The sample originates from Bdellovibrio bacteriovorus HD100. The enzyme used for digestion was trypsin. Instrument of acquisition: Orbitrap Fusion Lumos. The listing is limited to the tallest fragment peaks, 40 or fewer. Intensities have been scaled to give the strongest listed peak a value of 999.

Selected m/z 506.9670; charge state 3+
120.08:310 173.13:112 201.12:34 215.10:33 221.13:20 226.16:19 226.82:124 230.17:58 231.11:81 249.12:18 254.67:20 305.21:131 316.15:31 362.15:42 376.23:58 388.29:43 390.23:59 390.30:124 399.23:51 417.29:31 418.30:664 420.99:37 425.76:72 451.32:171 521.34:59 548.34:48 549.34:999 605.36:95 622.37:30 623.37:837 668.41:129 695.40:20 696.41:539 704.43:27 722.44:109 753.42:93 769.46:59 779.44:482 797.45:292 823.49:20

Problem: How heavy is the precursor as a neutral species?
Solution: Evaluating 3 × (m/z − 1.00728) gives 1517.879 Da.

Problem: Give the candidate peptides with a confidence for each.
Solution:
* [+304.2071]-LMFTVDGK[+304.2071] (confident, 99%)

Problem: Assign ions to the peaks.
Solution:
  451.32 y1
  226.16 y1 2+
  254.67 y2 2+
  623.37 y3
  722.44 y4
  823.49 y5
  418.30 b1
  549.34 b2
  696.41 b3
  797.45 b4
  605.36 y3-H2O
  704.43 y4-H2O
  779.44 b4-H2O
  390.30 a1
  521.34 a2
  668.41 a3
  769.46 a4
  173.13 int TV-CO
  201.12 int TV
  215.10 int VD
  221.13 int FT-CO
  231.11 int FT-H2O
  249.12 int FT
  316.15 int TVD
  120.08 immonium F
  305.21 tag ion